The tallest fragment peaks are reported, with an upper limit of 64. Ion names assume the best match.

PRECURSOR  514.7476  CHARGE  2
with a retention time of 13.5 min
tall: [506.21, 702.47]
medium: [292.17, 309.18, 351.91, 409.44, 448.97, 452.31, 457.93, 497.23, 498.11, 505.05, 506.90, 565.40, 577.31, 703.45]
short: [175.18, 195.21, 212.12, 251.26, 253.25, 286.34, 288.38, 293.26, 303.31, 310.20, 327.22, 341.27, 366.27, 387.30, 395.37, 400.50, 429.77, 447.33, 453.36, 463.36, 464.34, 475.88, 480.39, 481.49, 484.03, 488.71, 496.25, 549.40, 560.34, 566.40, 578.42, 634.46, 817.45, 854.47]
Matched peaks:
y(1)+: 175.18
b(2)-NH3+: 195.21
b(3)-H2O+: 309.18
b(3)+: 327.22
y(6)++: 351.91
y(7)++: 409.44
y(8)-H2O++: 448.97
y(4)+: 452.31
y(4)+ iso1: 453.36
y(8)++: 457.93
parent-H2O++: 506.21
b(5)-NH3+: 560.34
y(5)+: 565.40
y(5)+ iso1: 566.40
b(5)+: 577.31
b(5)+ iso1: 578.42
y(6)+: 702.47
y(6)+ iso1: 703.45
y(7)+: 817.45
b(8)+: 854.47
Ranking:
- NPDHIGGYR, 0.99
Chemical formula: C44H65N15O14
Calculated monoisotopic mass: 1027.4835 Da
Precursor error: -2.8 ppm
Matched intensity: 67%
Backbone bonds with an ion: 6 of 8
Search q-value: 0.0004
Measured neutral mass: 1027.481 Da
Residues whose order the peaks leave open: G6-Y8

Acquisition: Material from Magallana gigas was analysed. The sample: material: gill mitochondria. Peptides were generated by digestion with trypsin. Fragmentation was done with CID. Fragments were measured at unit resolution, so match them within 0.5 m/z.